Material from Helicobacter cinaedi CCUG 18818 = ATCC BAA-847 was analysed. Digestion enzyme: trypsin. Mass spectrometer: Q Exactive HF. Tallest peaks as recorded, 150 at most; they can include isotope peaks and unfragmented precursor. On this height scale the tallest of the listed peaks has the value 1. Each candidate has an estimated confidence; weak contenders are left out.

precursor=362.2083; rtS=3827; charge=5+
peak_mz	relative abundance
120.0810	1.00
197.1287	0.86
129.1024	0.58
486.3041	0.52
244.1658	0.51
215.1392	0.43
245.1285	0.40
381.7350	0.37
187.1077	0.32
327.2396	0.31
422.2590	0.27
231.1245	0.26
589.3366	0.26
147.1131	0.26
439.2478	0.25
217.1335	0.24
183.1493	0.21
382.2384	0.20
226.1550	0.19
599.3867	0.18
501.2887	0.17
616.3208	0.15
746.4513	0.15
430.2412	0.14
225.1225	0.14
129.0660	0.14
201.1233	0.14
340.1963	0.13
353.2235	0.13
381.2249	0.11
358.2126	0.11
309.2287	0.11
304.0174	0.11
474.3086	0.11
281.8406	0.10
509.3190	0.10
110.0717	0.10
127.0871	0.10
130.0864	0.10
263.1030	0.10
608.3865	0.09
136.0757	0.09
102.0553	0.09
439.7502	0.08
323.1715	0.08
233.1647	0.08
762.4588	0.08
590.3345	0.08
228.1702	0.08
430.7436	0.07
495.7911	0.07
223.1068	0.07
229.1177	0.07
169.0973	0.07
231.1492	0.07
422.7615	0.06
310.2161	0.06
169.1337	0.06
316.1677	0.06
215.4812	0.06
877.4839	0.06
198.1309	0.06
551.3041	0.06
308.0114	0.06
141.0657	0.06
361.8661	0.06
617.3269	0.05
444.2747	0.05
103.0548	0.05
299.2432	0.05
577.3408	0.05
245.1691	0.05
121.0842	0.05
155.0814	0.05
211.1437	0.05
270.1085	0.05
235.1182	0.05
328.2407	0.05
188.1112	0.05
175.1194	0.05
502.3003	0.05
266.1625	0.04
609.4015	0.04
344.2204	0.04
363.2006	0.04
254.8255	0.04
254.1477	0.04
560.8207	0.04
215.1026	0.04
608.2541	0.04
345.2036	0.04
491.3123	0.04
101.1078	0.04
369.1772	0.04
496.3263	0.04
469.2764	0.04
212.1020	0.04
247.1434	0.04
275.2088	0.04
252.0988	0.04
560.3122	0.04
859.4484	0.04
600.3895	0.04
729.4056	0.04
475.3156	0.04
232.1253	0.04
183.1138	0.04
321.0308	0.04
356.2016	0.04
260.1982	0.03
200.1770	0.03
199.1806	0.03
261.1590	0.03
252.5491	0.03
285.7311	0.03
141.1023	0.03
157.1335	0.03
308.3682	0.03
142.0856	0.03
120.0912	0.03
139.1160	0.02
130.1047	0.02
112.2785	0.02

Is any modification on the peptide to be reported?
Yes. On the peptide: deamidation on N9.

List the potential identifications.
KVVFDVELN(deam)GPVKHPK
Estimated confidence: 0.99

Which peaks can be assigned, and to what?
* 101.1078 = a1+
* 102.0553 = imm(E)
* 110.0717 = imm(H)
* 120.0810 = imm(F)
* 121.0842 = imm(F) iso1
* 129.1024 = y1-H2O+
* 130.0864 = y1-NH3+
* 130.1047 = y1-H2O+ iso1
* 147.1131 = y1+
* 200.1770 = a2+
* 211.1437 = b2-NH3+
* 226.1550 = y2-H2O+
* 228.1702 = b2+
* 244.1658 = y2+
* 245.1691 = y2+ iso1
* 254.1477 = int. GPV
* 254.8255 = y7+++
* 270.1085 = int. N(deam)GP
* 299.2432 = a3+
* 309.2287 = b3-H2O+
* 310.2161 = b3-NH3+
* 327.2396 = b3+
* 328.2407 = b3+ iso1
* 353.2235 = y6++
* 369.1772 = int. N(deam)GPV
* 381.2249 = y3+
* 381.7350 = y7++
* 382.2384 = y7++ iso1
* 439.2478 = y8++
* 439.7502 = y8++ iso1
* 474.3086 = b4+
* 475.3156 = b4+ iso1
* 491.3123 = y4-H2O+
* 495.7911 = y9++
* 509.3190 = y4+
* 551.3041 = y10-H2O++
* 560.3122 = y10++
* 589.3366 = b5+
* 590.3345 = b5+ iso1
* 608.3865 = y5+
* 762.4588 = y7+
* 877.4839 = y8+

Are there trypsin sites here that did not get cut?
n = 2; after K1 and K13.